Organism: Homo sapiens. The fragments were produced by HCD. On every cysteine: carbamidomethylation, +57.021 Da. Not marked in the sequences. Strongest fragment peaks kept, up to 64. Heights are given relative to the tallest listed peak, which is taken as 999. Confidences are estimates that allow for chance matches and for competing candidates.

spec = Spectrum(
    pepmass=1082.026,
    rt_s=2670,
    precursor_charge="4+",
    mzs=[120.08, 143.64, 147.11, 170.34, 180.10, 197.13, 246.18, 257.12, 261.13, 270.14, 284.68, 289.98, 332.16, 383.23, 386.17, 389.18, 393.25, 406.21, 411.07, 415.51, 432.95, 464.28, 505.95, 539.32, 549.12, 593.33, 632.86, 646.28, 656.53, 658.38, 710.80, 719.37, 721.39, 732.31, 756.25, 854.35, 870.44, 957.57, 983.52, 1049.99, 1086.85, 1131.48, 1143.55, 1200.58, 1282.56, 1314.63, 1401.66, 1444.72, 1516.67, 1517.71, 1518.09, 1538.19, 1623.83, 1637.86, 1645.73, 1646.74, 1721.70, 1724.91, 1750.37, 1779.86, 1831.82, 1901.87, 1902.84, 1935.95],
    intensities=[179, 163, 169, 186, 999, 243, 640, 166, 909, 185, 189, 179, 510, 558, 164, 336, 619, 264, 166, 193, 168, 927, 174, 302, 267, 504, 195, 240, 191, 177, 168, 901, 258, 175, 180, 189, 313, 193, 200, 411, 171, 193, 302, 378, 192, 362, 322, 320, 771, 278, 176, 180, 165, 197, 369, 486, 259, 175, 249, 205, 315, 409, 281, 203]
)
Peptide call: LRHVLATLGEKM[+15.9949]KEEEVEALMAGQEDSNGCINYEAFVK (45%) or LRHVLATLGEKMKEEEVEALM[+15.9949]AGQEDSNGCINYEAFVK (45%)
Same sequence; the site is what is uncertain.
Protein match: Myosin light chain 1/3, skeletal muscle isoform (MYL1, P05976)
Protein positions: 152-189
Taxon: Homo sapiens
Observed mass: 4324.075 Da
Assignments (first sequence): y4 (464.28); y13 (1516.67); y2 (246.18); y3 (393.25); y5 (593.33); y14 iso1 (1646.74); y10 (1200.58); y14 (1645.73); y11 (1314.63); y12 (1401.66); y7 (870.44); y9 (1143.55); y3(2+) (197.13); y8 (983.52); Imm-F (120.08); y1 (147.11); internal-AGQ (257.12); internal-AGQE (386.17)